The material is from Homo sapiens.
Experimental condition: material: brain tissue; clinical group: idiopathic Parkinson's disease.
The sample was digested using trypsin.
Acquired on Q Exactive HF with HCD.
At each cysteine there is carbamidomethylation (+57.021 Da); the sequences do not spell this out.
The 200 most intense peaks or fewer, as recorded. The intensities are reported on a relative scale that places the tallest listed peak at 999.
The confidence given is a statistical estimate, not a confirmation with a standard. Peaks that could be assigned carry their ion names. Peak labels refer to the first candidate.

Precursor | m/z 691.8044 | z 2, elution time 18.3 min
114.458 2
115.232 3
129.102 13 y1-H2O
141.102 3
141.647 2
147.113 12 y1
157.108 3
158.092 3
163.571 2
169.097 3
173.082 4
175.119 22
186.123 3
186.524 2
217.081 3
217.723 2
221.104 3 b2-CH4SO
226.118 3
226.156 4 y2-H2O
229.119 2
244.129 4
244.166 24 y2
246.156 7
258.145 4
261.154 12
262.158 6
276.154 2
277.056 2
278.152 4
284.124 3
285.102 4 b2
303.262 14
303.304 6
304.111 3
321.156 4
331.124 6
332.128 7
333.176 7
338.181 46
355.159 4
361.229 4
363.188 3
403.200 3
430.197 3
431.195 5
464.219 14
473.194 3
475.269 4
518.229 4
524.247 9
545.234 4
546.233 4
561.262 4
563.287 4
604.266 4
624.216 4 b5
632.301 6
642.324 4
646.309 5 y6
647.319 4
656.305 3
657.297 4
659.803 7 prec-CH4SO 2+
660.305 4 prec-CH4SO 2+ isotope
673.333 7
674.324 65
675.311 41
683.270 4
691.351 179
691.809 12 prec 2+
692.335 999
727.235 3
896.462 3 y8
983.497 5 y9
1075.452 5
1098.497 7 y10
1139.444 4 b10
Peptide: M[Oxidation]HDSHLGSEEPK [90%]
Intensity explained: 7%